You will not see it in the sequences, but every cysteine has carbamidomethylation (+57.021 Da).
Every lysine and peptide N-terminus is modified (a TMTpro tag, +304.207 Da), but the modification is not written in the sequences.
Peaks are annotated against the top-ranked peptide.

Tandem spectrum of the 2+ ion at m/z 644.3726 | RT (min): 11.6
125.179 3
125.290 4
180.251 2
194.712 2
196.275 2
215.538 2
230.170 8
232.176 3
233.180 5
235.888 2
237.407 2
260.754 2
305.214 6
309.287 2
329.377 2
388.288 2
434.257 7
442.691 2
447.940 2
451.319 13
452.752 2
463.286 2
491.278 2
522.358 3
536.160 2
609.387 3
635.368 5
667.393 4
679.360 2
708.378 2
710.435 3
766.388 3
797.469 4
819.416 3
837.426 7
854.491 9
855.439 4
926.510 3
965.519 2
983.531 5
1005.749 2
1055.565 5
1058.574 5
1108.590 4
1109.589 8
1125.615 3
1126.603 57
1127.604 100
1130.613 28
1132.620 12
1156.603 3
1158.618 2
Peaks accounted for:
ion	m/z
y1 +K	451.32
y2 +A	522.36
y3 +S	609.39
y4 +T	710.44
y5 +S	797.47
y6 +G	854.49
b1 +E	434.26
b2 +G	491.28
b4 +ST	679.36
b5 +S	766.39
b6 +A	837.43
b6-18	819.42
a2	463.29
precursor-18^2+	635.37
whole tag	305.21
Plausible peptides:
- EGSTSAK (confidence 99%)
Molecular formula: C42[13C]14H96N10[15N]4O19; Cleavages seen: 6 of 6; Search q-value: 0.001; Stretches of unproven order: none

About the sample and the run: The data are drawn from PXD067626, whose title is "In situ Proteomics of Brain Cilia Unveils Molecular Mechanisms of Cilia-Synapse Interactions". The sample was sourced from Mus musculus. Proteins were proteolysed with trypsin. Fragment ions were generated by HCD.